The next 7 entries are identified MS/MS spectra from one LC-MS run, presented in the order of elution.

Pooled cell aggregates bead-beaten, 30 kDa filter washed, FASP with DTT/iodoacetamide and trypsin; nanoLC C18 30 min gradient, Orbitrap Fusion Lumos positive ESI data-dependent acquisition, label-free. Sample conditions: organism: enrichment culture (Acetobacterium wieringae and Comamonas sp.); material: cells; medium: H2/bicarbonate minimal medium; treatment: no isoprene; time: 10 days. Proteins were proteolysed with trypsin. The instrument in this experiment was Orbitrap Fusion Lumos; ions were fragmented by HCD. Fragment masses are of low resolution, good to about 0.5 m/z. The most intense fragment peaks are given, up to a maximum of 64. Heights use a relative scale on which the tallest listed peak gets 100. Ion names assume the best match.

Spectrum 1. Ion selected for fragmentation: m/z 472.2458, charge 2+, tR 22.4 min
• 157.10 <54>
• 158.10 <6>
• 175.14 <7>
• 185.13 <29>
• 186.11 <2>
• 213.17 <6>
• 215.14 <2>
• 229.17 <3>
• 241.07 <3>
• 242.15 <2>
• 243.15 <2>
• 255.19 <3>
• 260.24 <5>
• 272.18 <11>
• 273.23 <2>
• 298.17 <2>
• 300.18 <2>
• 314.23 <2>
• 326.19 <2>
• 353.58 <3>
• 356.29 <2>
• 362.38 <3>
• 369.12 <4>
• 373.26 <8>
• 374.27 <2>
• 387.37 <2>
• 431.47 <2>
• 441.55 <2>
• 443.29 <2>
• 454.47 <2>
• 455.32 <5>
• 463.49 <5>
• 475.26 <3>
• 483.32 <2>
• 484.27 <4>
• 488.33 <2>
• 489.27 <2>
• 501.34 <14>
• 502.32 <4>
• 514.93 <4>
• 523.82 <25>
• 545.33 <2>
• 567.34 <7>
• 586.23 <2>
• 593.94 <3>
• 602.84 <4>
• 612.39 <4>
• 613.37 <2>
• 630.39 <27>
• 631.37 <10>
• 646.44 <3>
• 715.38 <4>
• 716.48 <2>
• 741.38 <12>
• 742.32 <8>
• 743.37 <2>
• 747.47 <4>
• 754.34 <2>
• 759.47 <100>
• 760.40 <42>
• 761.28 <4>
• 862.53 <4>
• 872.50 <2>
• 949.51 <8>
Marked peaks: 175.14: y1 +R, 272.18: y2 +P, 373.26: y3 +T, 501.34: y4 +Q, 630.39: y5 +E, 759.47: y6 +E, 185.13: b2 +AI, 314.23: b3 +E, 443.29: b4 +E, 255.19: y2-NH3, 484.27: y4-NH3, 612.39: y5-H2O, 157.10: a2 or y1-H2O, 741.38: y6-H2O or a7, 374.27: y3 13C, 502.32: y4 13C, 631.37: y5 13C, 760.40: y6 13C
Suggested sequence: AIEEQTPR 99%
Observed mass: 942.477 Da
Residues whose order the peaks leave open: A1-I2

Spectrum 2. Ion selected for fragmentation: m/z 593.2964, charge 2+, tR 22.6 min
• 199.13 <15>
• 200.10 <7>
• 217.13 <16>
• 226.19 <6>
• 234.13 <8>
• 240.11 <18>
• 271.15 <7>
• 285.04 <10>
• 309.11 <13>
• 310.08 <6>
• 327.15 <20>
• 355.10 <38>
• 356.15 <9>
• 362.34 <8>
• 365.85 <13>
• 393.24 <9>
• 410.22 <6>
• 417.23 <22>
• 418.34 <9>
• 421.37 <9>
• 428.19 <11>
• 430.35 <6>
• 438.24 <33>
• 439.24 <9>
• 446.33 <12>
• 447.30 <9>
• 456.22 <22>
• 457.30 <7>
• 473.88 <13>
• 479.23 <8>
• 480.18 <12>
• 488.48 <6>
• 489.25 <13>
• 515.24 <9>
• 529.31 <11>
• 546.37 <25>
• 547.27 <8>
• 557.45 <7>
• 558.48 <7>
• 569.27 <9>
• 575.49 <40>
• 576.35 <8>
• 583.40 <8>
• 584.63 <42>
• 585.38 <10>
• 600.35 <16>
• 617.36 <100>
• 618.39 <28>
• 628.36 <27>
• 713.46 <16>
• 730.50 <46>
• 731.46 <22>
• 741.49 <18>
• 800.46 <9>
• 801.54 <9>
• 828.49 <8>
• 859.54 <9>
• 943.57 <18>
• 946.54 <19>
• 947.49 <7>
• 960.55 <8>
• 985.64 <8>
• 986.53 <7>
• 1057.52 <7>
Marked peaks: 417.23: y3 +NRK, 546.37: y4 +E, 617.36: y5 +A, 730.50: y6 +I, 365.85: y6^2, 859.54: y7 +E, 430.35: y7^2, 946.54: y8 +S, 473.88: y8^2, 240.11: b2 +(pyro)-QQ, 327.15: b3 +S, 456.22: b4 +E, 569.27: b5 +I, 529.31: y4-NH3, 600.35: y5-NH3, 713.46: y6-NH3, 1057.52: y9-NH3, 309.11: b3-H2O, 438.24: b4-H2O, 428.19: a4, 584.63: parent-H2O^2, 457.30: b4 13C, 547.27: y4 13C, 618.39: y5 13C, 731.46: y6 13C, 947.49: y8 13C
Suggested sequence: (pyro)-QQSEIAENRK 99%
Observed mass: 1184.578 Da
Residues whose order the peaks leave open: Q1-Q2, N8-K10

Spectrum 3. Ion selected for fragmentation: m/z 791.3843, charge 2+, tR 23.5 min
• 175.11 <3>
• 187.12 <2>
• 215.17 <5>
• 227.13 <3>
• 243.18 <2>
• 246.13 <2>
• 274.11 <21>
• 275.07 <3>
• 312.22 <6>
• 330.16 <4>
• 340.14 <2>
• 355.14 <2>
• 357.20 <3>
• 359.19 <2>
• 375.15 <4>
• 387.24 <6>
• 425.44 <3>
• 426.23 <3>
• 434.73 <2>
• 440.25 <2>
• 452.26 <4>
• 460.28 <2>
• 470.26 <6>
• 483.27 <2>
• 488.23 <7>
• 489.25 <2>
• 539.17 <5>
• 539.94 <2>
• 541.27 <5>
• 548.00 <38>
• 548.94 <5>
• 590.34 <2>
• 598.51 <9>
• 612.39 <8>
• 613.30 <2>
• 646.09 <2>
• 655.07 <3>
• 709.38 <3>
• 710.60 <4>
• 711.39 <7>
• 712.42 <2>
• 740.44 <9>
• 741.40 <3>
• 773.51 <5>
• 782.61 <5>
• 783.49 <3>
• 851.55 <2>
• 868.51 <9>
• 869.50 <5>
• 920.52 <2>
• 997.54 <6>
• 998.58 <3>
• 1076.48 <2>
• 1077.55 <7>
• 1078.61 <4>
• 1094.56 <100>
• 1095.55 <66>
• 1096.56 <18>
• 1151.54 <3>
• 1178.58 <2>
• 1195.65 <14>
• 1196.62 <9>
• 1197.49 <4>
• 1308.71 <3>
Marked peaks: 175.11: y1 +R, 312.22: y2 +H, 440.25: y3 +Q, 541.27: y4 +T, 612.39: y5 +A, 740.44: y6 +Q, 868.51: y7 +Q, 434.73: y7^2, 997.54: y8 +E, 1094.56: y9 +P, 548.00: y9^2, 1195.65: y10 +T, 598.51: y10^2, 1308.71: y11 +L, 655.07: y11^2, 274.11: b3 +SGE, 387.24: b4 +L, 488.23: b5 +T, 851.55: y7-NH3, 1076.48: y9-H2O, 1077.55: y9-NH3, 1178.58: y10-NH3, 470.26: b5-H2O, 246.13: a3, 359.19: a4, 460.28: a5, 782.61: parent-H2O^2, 489.25: b5 13C, 613.30: y5 13C, 741.40: y6 13C, 869.50: y7 13C, 998.58: y8 13C, 1078.61: y9-NH3 13C, 1095.55: y9 13C, 1196.62: y10 13C
Suggested sequence: SGELTPEQQATQHR 99%
Observed mass: 1580.754 Da
Residues whose order the peaks leave open: S1-E3

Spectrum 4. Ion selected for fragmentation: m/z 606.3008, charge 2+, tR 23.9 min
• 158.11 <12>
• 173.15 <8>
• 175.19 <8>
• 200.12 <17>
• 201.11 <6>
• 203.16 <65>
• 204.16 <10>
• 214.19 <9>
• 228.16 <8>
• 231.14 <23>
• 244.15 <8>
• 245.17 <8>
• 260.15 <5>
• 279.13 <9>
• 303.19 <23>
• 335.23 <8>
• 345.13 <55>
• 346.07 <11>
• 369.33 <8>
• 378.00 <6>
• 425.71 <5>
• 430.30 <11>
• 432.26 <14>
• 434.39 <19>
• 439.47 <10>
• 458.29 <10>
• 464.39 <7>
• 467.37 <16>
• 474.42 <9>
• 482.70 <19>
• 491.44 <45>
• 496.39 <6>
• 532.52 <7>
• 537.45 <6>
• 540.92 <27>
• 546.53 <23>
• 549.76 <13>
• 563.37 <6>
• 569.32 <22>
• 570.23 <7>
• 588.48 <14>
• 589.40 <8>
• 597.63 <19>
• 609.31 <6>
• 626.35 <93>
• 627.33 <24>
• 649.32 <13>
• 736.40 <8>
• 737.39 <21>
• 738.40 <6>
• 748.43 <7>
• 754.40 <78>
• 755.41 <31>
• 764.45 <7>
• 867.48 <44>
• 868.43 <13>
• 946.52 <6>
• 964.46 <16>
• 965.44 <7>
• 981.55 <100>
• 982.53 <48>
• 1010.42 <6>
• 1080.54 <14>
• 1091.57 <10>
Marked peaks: 175.19: y1 +R, 303.19: y2 +Q, 432.26: y3 +E, 569.32: y4 +H, 626.35: y5 +G, 754.40: y6 +Q, 867.48: y7 +L, 434.39: y7^2, 981.55: y8 +N, 491.44: y8^2, 1080.54: y9 +V, 540.92: y9^2, 231.14: b2 +MV, 345.13: b3 +N, 458.29: b4 +L, 158.11: y1-NH3, 609.31: y5-NH3, 736.40: y6-H2O, 737.39: y6-NH3, 964.46: y8-NH3, 203.16: a2, 430.30: a4, 597.63: parent-H2O^2, 570.23: y4 13C, 627.33: y5 13C, 738.40: y6-NH3 13C, 755.41: y6 13C, 868.43: y7 13C, 965.44: y8-NH3 13C, 982.53: y8 13C
Suggested sequence: MVNLQGHEQR 99%
Observed mass: 1210.587 Da
Residues whose order the peaks leave open: none

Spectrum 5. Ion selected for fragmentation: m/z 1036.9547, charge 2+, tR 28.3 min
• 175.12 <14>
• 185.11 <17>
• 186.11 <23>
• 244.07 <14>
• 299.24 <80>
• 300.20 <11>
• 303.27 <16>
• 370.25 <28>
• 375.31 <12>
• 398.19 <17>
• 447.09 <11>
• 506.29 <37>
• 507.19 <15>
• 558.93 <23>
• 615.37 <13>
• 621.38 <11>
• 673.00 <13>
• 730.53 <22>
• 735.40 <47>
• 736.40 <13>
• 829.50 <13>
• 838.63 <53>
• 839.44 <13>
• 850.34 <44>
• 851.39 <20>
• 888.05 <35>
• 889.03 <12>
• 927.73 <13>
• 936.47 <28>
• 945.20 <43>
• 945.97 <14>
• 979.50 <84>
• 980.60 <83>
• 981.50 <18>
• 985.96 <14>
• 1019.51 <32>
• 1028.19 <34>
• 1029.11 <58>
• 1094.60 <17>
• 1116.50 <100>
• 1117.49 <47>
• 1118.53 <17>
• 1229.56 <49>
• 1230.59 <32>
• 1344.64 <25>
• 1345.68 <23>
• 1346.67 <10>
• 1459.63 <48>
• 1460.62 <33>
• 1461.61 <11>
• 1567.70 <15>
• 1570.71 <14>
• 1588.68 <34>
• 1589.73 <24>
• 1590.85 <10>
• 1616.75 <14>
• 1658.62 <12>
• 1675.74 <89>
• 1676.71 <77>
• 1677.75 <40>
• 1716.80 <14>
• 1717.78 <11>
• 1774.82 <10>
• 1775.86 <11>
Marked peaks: 175.12: y1 +R, 303.27: y2 +K, 979.50: y7, 1716.80: y13, 244.07: b2 +NE, 1094.60: b9, 1028.19: parent-H2O^2, 1717.78: y13 13C
Suggested sequence: NELTDEDYNNFYHDKR 90%
Observed mass: 2071.895 Da
Residues whose order the peaks leave open: N1-E2, T4-N9, N10-D14

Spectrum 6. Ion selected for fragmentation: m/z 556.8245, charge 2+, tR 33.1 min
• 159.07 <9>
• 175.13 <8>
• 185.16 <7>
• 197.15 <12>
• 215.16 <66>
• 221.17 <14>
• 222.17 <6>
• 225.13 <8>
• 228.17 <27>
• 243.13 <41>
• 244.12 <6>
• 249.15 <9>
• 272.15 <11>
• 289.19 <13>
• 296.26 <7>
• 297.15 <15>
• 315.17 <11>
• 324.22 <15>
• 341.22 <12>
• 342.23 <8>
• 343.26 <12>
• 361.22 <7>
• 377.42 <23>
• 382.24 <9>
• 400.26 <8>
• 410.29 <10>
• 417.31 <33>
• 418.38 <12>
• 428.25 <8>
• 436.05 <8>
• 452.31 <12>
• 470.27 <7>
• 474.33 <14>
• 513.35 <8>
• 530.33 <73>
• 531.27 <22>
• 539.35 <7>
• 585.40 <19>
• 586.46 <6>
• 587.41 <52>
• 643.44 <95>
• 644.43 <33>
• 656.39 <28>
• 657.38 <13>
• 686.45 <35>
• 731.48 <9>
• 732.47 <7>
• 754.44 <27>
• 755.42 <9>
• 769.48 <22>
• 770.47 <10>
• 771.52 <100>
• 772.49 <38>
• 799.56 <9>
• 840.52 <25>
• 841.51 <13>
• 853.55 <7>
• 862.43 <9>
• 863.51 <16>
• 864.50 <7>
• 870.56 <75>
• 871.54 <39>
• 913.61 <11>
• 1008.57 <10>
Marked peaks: 175.13: y1 +R, 289.19: y2 +N, 417.31: y3 +Q, 530.33: y4 +L, 643.44: y5 +L, 771.52: y6 +Q, 870.56: y7 +V, 436.05: y7^2, 243.13: b2 +EI, 342.23: b3 +V, 470.27: b4 +Q, 272.15: y2-NH3, 400.26: y3-NH3, 513.35: y4-NH3, 754.44: y6-NH3, 853.55: y7-NH3, 225.13: b2-H2O, 324.22: b3-H2O, 452.31: b4-H2O, 215.16: a2, 418.38: y3 13C, 531.27: y4 13C, 644.43: y5 13C, 755.42: y6-NH3 13C, 772.49: y6 13C, 871.54: y7 13C
Suggested sequence: EIVQLLQNR 99%
Observed mass: 1111.634 Da
Residues whose order the peaks leave open: E1-I2

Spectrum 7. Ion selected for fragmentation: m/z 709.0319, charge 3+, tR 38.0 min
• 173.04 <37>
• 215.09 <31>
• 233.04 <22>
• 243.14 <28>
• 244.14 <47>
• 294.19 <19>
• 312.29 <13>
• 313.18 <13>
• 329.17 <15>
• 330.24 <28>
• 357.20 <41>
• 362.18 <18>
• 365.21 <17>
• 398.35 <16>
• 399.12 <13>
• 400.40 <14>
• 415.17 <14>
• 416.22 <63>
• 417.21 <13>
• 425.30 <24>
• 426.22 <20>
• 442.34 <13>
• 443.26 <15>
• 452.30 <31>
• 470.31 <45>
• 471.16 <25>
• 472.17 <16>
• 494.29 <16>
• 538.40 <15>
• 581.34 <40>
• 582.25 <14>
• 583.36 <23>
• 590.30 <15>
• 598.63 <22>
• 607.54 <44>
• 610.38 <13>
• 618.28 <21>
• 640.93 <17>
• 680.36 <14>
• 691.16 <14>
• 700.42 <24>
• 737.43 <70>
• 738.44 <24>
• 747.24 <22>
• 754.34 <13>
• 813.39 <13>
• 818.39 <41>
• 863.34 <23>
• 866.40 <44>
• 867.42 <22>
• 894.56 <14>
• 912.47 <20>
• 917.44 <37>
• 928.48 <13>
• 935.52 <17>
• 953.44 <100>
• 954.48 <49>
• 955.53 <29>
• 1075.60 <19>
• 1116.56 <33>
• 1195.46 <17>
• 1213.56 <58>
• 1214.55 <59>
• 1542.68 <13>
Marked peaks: 294.19: y2 +FK, 365.21: y3 +A, 494.29: y4 +E, 581.34: y5 +S, 680.36: y6 +V, 737.43: y7 +G, 866.40: y8 +E, 953.44: y9 +S, 1116.56: y10 +Y, 1213.56: y11 +P, 607.54: y11^2, 1542.68: y15, 173.04: b2 +TA, 244.14: b3 +A, 357.20: b4 +L, 470.31: b5 +L, 583.36: b6 +I, 912.47: b10, 935.52: y9-H2O, 452.30: b5-H2O, 442.34: a5, 582.25: y5 13C, 738.44: y7 13C, 867.42: y8 13C, 954.48: y9 13C
Suggested sequence: TAALLIGTGNPYSEGVSEAFK 99%
Observed mass: 2124.074 Da
Residues whose order the peaks leave open: T1-A2, G7-N10, F20-K21